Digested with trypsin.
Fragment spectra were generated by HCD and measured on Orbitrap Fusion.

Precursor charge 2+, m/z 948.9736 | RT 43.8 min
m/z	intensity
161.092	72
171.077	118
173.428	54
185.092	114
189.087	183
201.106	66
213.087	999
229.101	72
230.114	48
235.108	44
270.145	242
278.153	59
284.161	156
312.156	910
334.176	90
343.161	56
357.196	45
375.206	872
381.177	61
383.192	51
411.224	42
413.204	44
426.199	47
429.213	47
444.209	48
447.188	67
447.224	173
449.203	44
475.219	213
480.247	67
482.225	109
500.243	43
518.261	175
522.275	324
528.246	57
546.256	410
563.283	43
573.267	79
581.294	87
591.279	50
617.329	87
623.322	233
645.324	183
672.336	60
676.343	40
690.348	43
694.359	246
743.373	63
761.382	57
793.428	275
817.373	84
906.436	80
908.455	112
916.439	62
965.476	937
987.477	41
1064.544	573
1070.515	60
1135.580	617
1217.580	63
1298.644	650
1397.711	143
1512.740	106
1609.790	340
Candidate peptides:
#1 TSVPDVYAVGDVATFPMK (99%)
Modifications: none
Formula: C86H133N19O27S
Error: -0.7 ppm
Intensity explained: 84%
Cleavages seen: 15 of 17
Precursor neutral mass: 1895.933 Da
Annotation:
  278.153 y2
  375.206 y3
  522.275 y4
  623.322 y5
  694.359 y6
  793.428 y7
  908.455 y8
  965.476 y9
  1064.544 y10
  1135.580 y11
  1298.644 y12
  1397.711 y13
  1512.740 y14
  1609.790 y15
  189.087 b2
  357.196 y3-H2O
  676.343 y6-H2O
  690.348 y13-H2O++
  171.077 b2-H2O
  270.145 b3-H2O
  482.225 b5-H2O
  581.294 b6-H2O
  161.092 a2
  185.092 internal-PD-CO
  201.106 internal-PM-CO
  213.087 internal-PD
  229.101 internal-PM
  235.108 internal-YA
  284.161 internal-SVP
  312.156 internal-VPD
  334.176 internal-VYA
  343.161 internal-AVGD
  411.224 internal-VPDV
  449.203 internal-DVYA
  475.219 internal-PDVY
  546.256 internal-PDVYA
  645.324 internal-PDVYAV